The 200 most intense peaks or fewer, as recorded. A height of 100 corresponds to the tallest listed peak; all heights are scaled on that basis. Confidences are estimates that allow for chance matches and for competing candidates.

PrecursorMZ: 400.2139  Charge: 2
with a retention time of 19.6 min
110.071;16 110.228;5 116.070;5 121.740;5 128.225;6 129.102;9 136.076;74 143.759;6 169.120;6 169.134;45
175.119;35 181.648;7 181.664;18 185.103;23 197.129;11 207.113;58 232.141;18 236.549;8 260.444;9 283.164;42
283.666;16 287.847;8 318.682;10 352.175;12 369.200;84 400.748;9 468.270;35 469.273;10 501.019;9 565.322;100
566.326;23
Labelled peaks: y1 +R 175.119 | y2 +G 232.141 | y3 +H 369.200 | y4 +V 468.270 | y5 +P 565.322 | y5(2+) 283.164 | y6(2+) +A 318.682 | y3-NH3 352.175 | a2 207.113 | internal-PV-CO 169.134 | internal-PV 197.129 | H immonium 110.071 | Y immonium 136.076 | y5(2+) 13C 283.666 | y4 13C 469.273 | y5 13C 566.326
Best hit: YAPVHGR
P(correct): 99%
Close rivals: nothing close
Chemical formula: C36H54N12O9
Monoisotopic mass: 798.4137 Da
Error: -0.5 ppm
Taxon: Mycobacterium tuberculosis
Neutral mass: 798.413 Da

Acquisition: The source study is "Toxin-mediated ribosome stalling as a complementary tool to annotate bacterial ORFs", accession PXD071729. Species of origin: Mycobacterium tuberculosis H37Rv. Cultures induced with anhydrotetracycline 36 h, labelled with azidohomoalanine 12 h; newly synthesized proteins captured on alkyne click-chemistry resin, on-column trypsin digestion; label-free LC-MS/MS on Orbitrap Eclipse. enzyme=trypsin. Measurements were performed with Orbitrap Eclipse as the instrument.